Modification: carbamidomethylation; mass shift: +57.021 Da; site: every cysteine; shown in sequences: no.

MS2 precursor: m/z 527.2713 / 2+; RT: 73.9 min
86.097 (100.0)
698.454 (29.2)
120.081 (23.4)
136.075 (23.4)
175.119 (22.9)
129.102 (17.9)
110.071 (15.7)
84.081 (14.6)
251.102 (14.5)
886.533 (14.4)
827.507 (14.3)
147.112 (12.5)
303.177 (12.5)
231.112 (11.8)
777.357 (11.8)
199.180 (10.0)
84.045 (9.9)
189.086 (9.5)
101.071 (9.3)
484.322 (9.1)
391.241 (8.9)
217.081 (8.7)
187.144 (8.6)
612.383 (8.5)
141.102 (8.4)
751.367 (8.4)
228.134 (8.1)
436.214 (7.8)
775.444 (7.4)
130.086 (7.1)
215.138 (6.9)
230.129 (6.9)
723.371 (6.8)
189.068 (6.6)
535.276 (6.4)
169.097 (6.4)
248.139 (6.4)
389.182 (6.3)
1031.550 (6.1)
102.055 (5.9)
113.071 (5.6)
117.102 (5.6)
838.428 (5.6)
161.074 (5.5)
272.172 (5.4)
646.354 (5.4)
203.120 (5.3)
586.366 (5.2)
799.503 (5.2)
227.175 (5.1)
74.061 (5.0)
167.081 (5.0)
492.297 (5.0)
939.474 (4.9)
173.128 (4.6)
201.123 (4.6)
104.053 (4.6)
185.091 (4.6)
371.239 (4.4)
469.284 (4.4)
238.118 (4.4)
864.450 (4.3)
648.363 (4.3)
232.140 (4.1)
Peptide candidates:
- DYYQIVPR [99%]
PTMs: none
Precursor error: -1.0 ppm
Intensity explained: 33%
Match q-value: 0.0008
From protein: Protein O-glucosyltransferase 1 (Poglut1, Q8BYB9)
Position in protein: 379-386
Species: Mus musculus
Neutral mass: 1052.528 Da
Order not fixed by the main ion series: D1-Y2
Labelled peaks:
ion	m/z
Q-NH3 immonium	84.045
L/I immonium	86.097
Q immonium	101.071
Y immonium	136.075
y(1)	175.119
a(2)	251.102
y(2)	272.172
y(3)	371.239
y(4)	484.322
y(5)	612.383
y(6)	775.444

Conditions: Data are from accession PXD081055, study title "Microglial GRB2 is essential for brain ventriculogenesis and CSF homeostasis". Organism of origin: Mus musculus. The sample: material: whole brain; genotype: wild type (Grb2 fl/fl control). The protease here was trypsin. Instrument: Q Exactive Plus; fragmentation: HCD.